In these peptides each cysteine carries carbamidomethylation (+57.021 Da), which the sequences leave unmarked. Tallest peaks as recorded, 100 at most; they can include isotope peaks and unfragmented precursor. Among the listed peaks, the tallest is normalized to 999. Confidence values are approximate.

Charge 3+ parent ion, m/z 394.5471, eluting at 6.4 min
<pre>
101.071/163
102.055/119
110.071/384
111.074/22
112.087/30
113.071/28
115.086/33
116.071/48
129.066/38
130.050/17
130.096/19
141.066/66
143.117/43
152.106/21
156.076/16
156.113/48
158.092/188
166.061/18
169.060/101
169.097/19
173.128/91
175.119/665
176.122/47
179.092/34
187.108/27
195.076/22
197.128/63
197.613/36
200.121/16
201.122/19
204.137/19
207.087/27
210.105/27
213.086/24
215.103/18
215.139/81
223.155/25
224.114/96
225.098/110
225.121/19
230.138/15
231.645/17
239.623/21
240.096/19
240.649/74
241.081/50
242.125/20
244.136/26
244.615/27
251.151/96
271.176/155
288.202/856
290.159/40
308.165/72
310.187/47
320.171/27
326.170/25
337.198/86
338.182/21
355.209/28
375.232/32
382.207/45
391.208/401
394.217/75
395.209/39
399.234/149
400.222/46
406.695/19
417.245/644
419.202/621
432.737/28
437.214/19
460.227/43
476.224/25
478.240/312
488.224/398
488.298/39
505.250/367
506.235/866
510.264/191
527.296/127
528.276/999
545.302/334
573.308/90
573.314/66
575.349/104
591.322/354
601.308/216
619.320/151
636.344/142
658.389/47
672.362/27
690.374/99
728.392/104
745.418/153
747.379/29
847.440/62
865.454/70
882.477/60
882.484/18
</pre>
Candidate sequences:
#1 EGLHSLQEIR - 99%
Mass error: -0.5 ppm; Intensity explained: 62%; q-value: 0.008; Order not fixed by the main ion series: E1-L3
Fragment assignments: immonium Q = 101.071 | a1 = 102.055 | immonium H = 110.071 | immonium H iso1 = 111.074 | immonium R-NH3 = 112.087 | y1-NH3 = 158.092 | b2-H2O = 169.060 | internal-SL-CO = 173.128 | y1 = 175.119 | y1 iso1 = 176.122 | y3-H2O++ = 200.121 | internal-SL = 201.122 | internal-HS-H2O = 207.087 | b4-H2O++ = 210.105 | internal-LH-CO = 223.155 | internal-HS = 225.098 | internal-LH = 251.151 | y2-NH3 = 271.176 | y2 = 288.202 | internal-LHS-H2O = 320.171 | internal-LHS = 338.182 | y3-H2O = 399.234 | y3-NH3 = 400.222 | y3 = 417.245 | b4-H2O = 419.202 | y7-H2O++ = 432.737 | b4 = 437.214 | b5-H2O = 506.235 | y4-H2O = 527.296 | y4-NH3 = 528.276 | y4 = 545.302 | b6-H2O = 619.320 | y5 = 658.389 | y6-NH3 = 728.392 | y6 = 745.418 | b7-H2O = 747.379 | y7-NH3 = 865.454 | y7 = 882.477

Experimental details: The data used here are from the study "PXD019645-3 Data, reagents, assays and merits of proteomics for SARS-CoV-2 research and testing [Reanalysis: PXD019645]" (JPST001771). Recorded for this sample: material: cells. Protein digestion was performed with trypsin. Spectra were acquired on Orbitrap Fusion Lumos.